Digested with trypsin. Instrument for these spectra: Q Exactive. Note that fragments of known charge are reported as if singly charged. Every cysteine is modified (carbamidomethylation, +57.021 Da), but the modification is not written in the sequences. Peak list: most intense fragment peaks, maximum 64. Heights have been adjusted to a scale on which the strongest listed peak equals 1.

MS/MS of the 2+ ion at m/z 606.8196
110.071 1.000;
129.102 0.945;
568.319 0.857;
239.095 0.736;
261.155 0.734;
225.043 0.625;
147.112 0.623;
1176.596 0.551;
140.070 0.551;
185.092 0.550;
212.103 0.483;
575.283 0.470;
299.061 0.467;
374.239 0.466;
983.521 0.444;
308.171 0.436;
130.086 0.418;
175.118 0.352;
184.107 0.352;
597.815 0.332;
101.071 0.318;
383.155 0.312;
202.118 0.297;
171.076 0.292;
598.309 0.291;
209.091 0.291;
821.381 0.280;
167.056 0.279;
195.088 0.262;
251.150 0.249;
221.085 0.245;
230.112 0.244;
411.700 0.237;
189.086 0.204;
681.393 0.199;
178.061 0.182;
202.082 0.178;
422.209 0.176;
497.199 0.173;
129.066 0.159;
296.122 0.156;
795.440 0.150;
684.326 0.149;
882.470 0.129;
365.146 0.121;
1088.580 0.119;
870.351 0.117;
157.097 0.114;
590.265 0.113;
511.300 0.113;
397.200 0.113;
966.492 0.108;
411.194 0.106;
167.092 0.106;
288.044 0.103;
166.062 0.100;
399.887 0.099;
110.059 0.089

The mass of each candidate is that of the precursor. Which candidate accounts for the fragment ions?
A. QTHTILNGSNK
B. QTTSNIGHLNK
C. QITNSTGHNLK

Which one? B, QTTSNIGHLNK. How many b and y ions does each candidate match? 4 for A, 10 for B and 4 for C.

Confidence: high, 99%
Matched peaks: 110.071 [imm(H)], 129.102 [y_1-H2O], 568.319 [y_5], 261.155 [y_2], 147.112 [y_1], 212.103 [b_2-H2O], 374.239 [y_3], 983.521 [y_9], 308.171 [internal-IGH], 130.086 [y_1-NH3], 597.815 [p-H2O++], 101.071 [a_1], 202.118 [a_2], 171.076 [internal-TS-H2O], 598.309 [p-NH3++], 821.381 [b_8-H2O], 195.088 [internal-GH], 251.150 [internal-HL], 230.112 [b_2], 189.086 [internal-TS], 681.393 [y_6], 202.082 [internal-SN], 795.440 [y_7], 684.326 [b_7-H2O], 882.470 [y_8], 511.300 [y_4], 966.492 [y_9-NH3], 411.194 [b_8-H2O++], 167.092 [internal-GH-CO]